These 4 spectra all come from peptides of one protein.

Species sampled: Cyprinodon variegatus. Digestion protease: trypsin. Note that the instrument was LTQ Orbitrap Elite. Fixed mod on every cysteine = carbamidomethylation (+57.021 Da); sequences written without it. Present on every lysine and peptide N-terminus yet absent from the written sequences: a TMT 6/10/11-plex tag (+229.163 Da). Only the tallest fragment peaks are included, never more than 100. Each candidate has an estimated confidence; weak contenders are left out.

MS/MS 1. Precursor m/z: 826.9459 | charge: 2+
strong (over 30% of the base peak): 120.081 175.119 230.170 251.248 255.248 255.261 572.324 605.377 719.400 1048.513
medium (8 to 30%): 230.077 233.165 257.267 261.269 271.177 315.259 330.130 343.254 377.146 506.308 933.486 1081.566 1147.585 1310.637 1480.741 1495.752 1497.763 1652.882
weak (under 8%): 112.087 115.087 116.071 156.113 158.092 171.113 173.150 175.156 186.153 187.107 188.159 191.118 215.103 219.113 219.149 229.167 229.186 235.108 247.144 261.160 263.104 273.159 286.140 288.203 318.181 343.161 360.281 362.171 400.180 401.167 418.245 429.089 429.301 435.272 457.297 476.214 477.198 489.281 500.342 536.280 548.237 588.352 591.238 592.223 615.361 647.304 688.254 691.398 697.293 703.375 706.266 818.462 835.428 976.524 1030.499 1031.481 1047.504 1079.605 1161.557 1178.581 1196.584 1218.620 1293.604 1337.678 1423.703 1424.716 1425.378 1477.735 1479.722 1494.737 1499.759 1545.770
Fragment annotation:
- y1+ +R, 175.119
- y2+ +I, 288.203
- y3+ +F, 435.272
- y4+ +A, 506.308
- y5+ +V, 605.377
- y7+ +DD, 835.428
- y9+ +FV, 1081.566
- y10+ +D, 1196.584
- y11+ +N, 1310.637
- b1+ +L, 343.254
- b2+ +N, 457.297
- b3+ +D, 572.324
- b5+ +FV, 818.462
- b6+ +D, 933.486
- b7+ +D, 1048.513
- b8+ +V, 1147.585
- b9+ +A, 1218.620
- y1-NH3+, 158.092
- y2-NH3+, 271.177
- y3-NH3+, 418.245
- y4-NH3+, 489.281
- y5-NH3+, 588.352
- y6-NH3+, 703.375
- y10-H2O+, 1178.581
- y11-NH3+, 1293.604
- y11-NH3++, 647.304
- b7-H2O+, 1030.499
- b7-NH3+, 1031.481
- a1+, 315.259
- a2+, 429.301
- precursor+, 1652.882
- int VA, 171.113
- int VD-CO, 187.107
- int AF-CO, 191.118
- int VD, 215.103
- int AF, 219.113
- int FV-CO, 219.149
- int ND, 230.077
- int FI-CO, 233.165
- int DF-CO, 235.108
- int FV, 247.144
- int FI, 261.160
- int DF, 263.104
- int DVA, 286.140
- int VAF, 318.181
- int VDD, 330.130
- int DFV, 362.171
- int NDF, 377.146
- int DDVA, 401.167
- int NDFV, 476.214
- int DFVD, 477.198
- Imm-R-NH3, 112.087
- Imm-F, 120.081
- tag ion, 230.170
Call: LNDFVDDVAFIR [high]

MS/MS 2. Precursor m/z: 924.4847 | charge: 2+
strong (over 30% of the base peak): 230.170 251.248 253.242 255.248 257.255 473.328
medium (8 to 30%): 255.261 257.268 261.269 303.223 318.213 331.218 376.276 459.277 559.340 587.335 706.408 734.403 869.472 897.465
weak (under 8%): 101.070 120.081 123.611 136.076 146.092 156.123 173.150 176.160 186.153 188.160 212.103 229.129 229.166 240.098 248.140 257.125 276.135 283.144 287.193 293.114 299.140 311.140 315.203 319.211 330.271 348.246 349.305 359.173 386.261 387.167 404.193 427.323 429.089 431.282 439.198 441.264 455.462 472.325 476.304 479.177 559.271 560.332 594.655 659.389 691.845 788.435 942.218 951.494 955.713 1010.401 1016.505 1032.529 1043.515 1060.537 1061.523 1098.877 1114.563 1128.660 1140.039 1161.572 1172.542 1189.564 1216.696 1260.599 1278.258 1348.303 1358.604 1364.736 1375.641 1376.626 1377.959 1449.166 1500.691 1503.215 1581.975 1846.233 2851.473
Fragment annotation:
- y1+ +K, 376.276
- y2+ +P, 473.328
- y4+ +AD, 659.389
- y5+ +E, 788.435
- y6+ +Y, 951.494
- y7+ +Y, 1114.563
- b1+ +T, 331.218
- b2+ +Q, 459.277
- b3+ +Q, 587.335
- b4+ +F, 734.403
- b5+ +Y, 897.465
- b6+ +Y, 1060.537
- b7+ +E, 1189.564
- b8+ +A, 1260.599
- b9+ +D, 1375.641
- b2-H2O+, 441.264
- b7-NH3+, 1172.542
- b9-NH3+, 1358.604
- a1+, 303.223
- a2+, 431.282
- a3+, 559.340
- a4+, 706.408
- a5+, 869.472
- a6+, 1032.529
- a7+, 1161.572
- int QQF, 404.193
- int QFY, 439.198
- int YEAD, 479.177
- Imm-Q, 101.070
- Imm-F, 120.081
- Imm-Y, 136.076
- tag ion, 230.170
Call: TQQFYYEADPK [high]

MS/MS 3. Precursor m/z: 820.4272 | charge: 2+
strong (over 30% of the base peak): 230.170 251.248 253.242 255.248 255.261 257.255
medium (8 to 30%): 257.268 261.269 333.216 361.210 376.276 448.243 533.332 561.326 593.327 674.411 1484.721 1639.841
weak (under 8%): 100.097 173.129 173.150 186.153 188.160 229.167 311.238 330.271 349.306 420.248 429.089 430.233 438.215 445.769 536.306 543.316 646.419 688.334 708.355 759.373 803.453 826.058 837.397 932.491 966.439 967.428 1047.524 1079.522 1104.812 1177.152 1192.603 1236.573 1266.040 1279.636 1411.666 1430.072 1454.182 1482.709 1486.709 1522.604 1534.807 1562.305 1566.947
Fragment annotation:
- y1+ +K, 376.276
- y2+ +C, 536.306
- y3+ +G, 593.327
- y4+ +D, 708.355
- y5+ +E, 837.397
- y6+ +E, 966.439
- y7+ +I, 1079.522
- y8+ +L, 1192.603
- y9+ +S, 1279.636
- b1+ +M, 361.210
- b2+ +S, 448.243
- b3+ +L, 561.326
- b4+ +I, 674.411
- b5+ +E, 803.453
- b6+ +E, 932.491
- b7+ +D, 1047.524
- b2-H2O+, 430.233
- b3-H2O+, 543.316
- a1+, 333.216
- a2+, 420.248
- a3+, 533.332
- a4+, 646.419
- precursor+, 1639.841
- tag ion, 230.170
Call: MSLIEEDGCK [high]

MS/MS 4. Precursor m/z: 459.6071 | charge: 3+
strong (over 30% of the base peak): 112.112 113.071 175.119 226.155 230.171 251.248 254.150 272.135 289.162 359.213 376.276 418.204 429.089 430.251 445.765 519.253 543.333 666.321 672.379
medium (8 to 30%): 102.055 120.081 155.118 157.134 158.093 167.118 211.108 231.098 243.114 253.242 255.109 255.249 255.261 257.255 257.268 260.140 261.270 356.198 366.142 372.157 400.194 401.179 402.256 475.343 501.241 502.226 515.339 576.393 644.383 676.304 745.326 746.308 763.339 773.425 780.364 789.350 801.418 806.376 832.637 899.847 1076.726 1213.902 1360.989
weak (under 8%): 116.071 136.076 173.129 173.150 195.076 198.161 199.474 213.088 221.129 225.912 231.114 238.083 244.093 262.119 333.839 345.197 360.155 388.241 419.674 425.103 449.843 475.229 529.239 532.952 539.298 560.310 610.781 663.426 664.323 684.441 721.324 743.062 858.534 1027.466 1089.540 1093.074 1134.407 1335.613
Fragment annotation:
- y1+ +K, 376.276
- y2+ +V, 475.343
- y3+ +T, 576.393
- b1+ +E, 359.213
- b2+ +A, 430.251
- b3+ +I, 543.333
- b4+ +E, 672.379
- b5+ +E, 801.418
- a2+, 402.256
- a3+, 515.339
- a4+, 644.383
- a5+, 773.425
- Imm-E, 102.055
- tag ion, 230.171
Call: EAIEETVK [high]

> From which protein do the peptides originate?
Alpha-1,4 glucan phosphorylase (A0A3Q2CIL7).

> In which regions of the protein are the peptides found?
TQQFYYEADPK (116-126), MSLIEEDGCK (472-481), LNDFVDDVAFIR (565-576), EAIEETVK (886-893).

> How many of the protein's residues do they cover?
Covered residues: 41/898 (5%).